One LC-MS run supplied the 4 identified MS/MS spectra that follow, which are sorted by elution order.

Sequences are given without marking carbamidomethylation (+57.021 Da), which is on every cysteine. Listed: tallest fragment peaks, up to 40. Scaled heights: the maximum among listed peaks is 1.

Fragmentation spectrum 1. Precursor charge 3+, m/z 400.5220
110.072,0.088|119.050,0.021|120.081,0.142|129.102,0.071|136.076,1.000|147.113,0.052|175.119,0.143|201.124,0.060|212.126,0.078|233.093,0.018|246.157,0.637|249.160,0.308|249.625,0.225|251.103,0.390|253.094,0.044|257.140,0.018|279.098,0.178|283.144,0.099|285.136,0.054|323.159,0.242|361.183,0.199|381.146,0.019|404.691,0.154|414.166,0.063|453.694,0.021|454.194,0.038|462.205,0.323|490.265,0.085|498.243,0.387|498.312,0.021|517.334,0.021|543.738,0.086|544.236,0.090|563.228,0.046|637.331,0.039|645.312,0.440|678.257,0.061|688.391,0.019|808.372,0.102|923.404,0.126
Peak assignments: 175.119 y1 +R | 246.157 y2 +A | 361.183 y3 +D | 498.243 y4 +H | 249.625 y4²⁺ | 645.312 y5 +F | 323.159 y5²⁺ | 808.372 y6 +Y | 404.691 y6²⁺ | 923.404 y7 +N[Deamidated] | 462.205 y7²⁺ | 543.738 y8²⁺ +Y | 453.694 y7-NH3²⁺ | 249.160 a2 | 251.103 internal-YN[Deamidated]-CO | 253.094 internal-HD | 257.140 internal-FH-CO | 279.098 internal-YN[Deamidated] | 285.136 internal-FH | 563.228 internal-N[Deamidated]YFH | 110.072 Imm-H | 120.081 Imm-F | 136.076 Imm-Y | 544.236 y8²⁺ isotope
First choice: LYN[Deamidated]YFHDAR
Estimated confidence: 99%
Other possibilities: n/a
Mods: deamidation on N3 | Mass error: +2.9 ppm | Taxon: Homo sapiens | Order not fixed by the main ion series: none

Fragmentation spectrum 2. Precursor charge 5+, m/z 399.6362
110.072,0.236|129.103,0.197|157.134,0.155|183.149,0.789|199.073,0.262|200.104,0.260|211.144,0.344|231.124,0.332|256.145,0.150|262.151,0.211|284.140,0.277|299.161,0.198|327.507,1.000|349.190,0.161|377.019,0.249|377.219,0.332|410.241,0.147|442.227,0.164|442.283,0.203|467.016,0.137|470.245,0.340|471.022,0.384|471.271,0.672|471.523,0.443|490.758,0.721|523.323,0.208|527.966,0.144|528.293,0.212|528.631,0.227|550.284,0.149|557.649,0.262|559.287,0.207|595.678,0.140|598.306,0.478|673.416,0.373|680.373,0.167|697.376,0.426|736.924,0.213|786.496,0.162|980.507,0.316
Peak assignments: 262.151 y2 +SR | 470.245 y4 +AH | 598.306 y5 +Q | 200.104 y5³⁺ | 697.376 y6 +V | 349.190 y6²⁺ | 442.227 y7²⁺ +W | 980.507 y8 +P | 490.758 y8²⁺ | 327.507 y8³⁺ | 559.287 y9²⁺ +H | 557.649 y14³⁺ | 377.019 y16⁵⁺ +PL | 211.144 b2 +LP | 523.323 b5 +LAQ | 550.284 y9-H2O²⁺ | 183.149 a2 | 256.145 internal-PW-CO | 284.140 internal-PW | 410.241 internal-PLAQ | 110.072 Imm-H | 377.219 y16⁵⁺ isotope
First choice: LPLAQILKHPWVQAHSR
Estimated confidence: 99%
Other possibilities: n/a
Mods: none | Mass error: +3.6 ppm | Taxon: Homo sapiens | Order not fixed by the main ion series: A4-Q5, I6-K8, A14-H15, S16-R17

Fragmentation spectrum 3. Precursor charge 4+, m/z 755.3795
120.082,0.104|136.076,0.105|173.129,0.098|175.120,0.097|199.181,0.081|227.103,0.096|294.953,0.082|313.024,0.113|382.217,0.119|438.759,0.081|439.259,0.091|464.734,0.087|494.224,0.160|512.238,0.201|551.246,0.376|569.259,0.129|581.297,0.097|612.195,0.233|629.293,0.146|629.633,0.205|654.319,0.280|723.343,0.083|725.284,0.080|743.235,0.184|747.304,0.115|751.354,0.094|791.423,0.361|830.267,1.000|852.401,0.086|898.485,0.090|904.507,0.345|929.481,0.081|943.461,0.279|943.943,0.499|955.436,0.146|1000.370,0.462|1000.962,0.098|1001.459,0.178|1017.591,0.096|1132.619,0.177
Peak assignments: 175.120 y1 +R | 955.436 y7 | 723.343 y11²⁺ | 629.293 y16³⁺ | 1000.962 y17²⁺ +D | 791.423 b6 | 904.507 b7 +I | 1017.591 b8 +I | 1132.619 b9 +D | 439.259 internal-IIDP | 120.082 Imm-F | 136.076 Imm-Y | 629.633 y16³⁺ isotope | 1001.459 y17²⁺ isotope
First choice: FNRYPLIIDPSGQATEFIMNEYKDR as its M+1 isotope
Estimated confidence: 90%
Other possibilities: n/a
Mods: none | Taxon: Homo sapiens | Order not fixed by the main ion series: F1-L6, P10-A14, T15-I18, M19-D24

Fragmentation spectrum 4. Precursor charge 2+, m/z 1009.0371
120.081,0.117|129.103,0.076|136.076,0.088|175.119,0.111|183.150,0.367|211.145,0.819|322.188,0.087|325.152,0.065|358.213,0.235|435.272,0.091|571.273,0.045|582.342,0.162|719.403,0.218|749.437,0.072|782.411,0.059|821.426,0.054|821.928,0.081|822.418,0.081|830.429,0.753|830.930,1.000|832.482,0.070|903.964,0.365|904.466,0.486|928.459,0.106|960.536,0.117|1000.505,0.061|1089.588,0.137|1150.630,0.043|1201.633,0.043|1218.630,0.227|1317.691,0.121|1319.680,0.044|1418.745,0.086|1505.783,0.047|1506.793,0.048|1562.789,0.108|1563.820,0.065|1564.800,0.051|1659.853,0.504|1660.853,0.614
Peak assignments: 175.119 y1 +R | 322.188 y2 +F | 435.272 y3 +I | 582.342 y4 +F | 719.403 y5 +H | 832.482 y6 +L | 960.536 y7 +Q | 1089.588 y8 +E | 1218.630 y9 +E | 1317.691 y10 +V | 1418.745 y11 +T | 1505.783 y12 +S | 1562.789 y13 +G | 1659.853 y14 +P | 830.429 y14²⁺ | 903.964 y15²⁺ +F | 211.145 b2 +PL | 358.213 b3 +F | 821.426 y14-H2O²⁺ | 183.150 a2 | 571.273 internal-PGSTVE | 120.081 Imm-F | 821.928 y14-H2O²⁺ isotope | 830.930 y14²⁺ isotope | 904.466 y15²⁺ isotope | 1506.793 y12 isotope | 1660.853 y14 isotope
First choice: PLFPGSTVEEQLHFIFR
Estimated confidence: 99%
Other possibilities: n/a
Mods: none | Mass error: +6.3 ppm | Taxon: Homo sapiens | Order not fixed by the main ion series: P1-L2

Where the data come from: The sample was taken from Homo sapiens. The peptides come from proteins digested with trypsin. Spectra were acquired by HCD fragmentation.